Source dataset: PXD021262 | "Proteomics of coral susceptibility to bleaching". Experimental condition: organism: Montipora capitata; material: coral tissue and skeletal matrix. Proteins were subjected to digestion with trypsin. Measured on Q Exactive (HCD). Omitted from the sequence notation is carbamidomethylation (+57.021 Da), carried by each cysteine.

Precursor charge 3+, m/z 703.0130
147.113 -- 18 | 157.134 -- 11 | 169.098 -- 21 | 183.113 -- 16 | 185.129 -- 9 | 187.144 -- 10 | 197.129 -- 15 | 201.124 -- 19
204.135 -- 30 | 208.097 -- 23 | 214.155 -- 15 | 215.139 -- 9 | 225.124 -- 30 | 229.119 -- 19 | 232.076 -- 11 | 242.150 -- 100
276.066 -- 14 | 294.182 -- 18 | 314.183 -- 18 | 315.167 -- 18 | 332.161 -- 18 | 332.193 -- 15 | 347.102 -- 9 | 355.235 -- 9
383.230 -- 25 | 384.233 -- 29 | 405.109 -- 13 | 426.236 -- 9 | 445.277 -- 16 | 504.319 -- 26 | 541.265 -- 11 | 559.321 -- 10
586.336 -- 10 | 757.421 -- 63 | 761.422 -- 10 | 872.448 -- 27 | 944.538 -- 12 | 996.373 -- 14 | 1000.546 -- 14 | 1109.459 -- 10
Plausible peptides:
#1 LQIACDENYKDPTNLQGK | confident
Molecular formula: C89H143N25O32S
Theoretical neutral mass: 2106.0052 Da
Backbone bonds with an ion: 10 of 17
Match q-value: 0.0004
Order taken from the database: L1-Q2, A4-Y9, P12-T13
Peak annotations: y1 (147.113) | int(IA-28) (157.134) | int(IA) (185.129) | y2 (204.135) | a2 (214.155) | b2-17 (225.124) | int(AC) (232.076) | b2 (242.150) | int(CD) (276.066) | y3-18 (314.183) | y3-17 (315.167) | y3 (332.193) | int(ACD) (347.102) | b3 (355.235) | int(CDE) (405.109) | int(PTNL) (426.236) | y4 (445.277) | y5 (559.321) | y7 (757.421) | y8 (872.448) | y9 (1000.546)